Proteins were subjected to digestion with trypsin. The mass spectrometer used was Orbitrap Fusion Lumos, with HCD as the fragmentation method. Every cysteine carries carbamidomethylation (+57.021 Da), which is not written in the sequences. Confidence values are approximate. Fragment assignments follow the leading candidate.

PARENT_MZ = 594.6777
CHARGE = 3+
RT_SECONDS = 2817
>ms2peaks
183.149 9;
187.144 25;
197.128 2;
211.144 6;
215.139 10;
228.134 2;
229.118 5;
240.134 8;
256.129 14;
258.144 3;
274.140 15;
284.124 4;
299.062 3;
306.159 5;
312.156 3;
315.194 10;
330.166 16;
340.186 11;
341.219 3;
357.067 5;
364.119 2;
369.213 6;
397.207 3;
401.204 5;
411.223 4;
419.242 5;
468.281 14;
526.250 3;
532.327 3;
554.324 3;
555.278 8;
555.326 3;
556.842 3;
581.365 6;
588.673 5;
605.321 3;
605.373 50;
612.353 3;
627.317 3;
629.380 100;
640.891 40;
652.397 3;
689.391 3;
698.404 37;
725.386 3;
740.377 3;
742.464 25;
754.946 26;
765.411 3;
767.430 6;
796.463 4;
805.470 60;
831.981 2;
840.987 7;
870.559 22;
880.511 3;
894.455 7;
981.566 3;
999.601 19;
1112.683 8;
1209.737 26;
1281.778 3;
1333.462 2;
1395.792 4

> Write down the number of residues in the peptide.
The peptide has 16 residues.

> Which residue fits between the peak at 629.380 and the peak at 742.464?
A gap of 113.084 fits leucine or isoleucine (L/I), residue mass 113.084.

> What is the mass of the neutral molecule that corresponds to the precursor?
That works out to 1781.011 Da: (m/z − 1.00728) × 3.

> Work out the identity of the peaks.
y5 at 629.38, y14²⁺ at 805.47, y10²⁺ at 605.37, y11²⁺ at 640.89, y12²⁺ at 698.40, y13²⁺ at 754.95, y10 at 1209.74, y6 at 742.46, internal-TL-CO at 187.14, y7 at 870.56, y8 at 999.60, internal-TLD at 330.17, b3 at 274.14, internal-PLEK at 468.28, b3-H2O at 256.13, internal-PLE at 340.19, internal-TL at 215.14, y5²⁺ at 315.19, internal-PL-CO at 183.15, internal-EK-H2O at 240.13, b6-H2O at 555.28, y9 at 1112.68, b9-H2O at 894.46, y15²⁺ at 840.99, b4-H2O at 369.21, internal-PLEKI at 581.37, internal-PL at 211.14, internal-ATLD at 401.20, y3 at 419.24, prec-H2O³⁺ at 588.67, y2 at 306.16, internal-LD at 229.12, internal-DAP at 284.12, y14-H2O²⁺ at 796.46, y12 at 1395.79, internal-APLE at 411.22, y4 at 532.33, internal-EK at 258.14, y9²⁺ at 556.84, y5-NH3 at 612.35, b8-H2O at 765.41, internal-TLD-H2O at 312.16, internal-LDAP at 397.21, y15-H2O²⁺ at 831.98, internal-TL-H2O at 197.13

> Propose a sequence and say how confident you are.
TATLDAPLEKIPLLMR (99%)

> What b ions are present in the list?
b3.

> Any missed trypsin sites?
Missed sites: 1, after K10.

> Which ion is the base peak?
The signal at m/z 629.380 is annotated y5: the last 5 residues (PLLMR), charge 1+.

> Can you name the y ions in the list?
y2, y3, y4, y5, y6, y7, y8, y9, y10, y11, y12, y13, y14 and y15.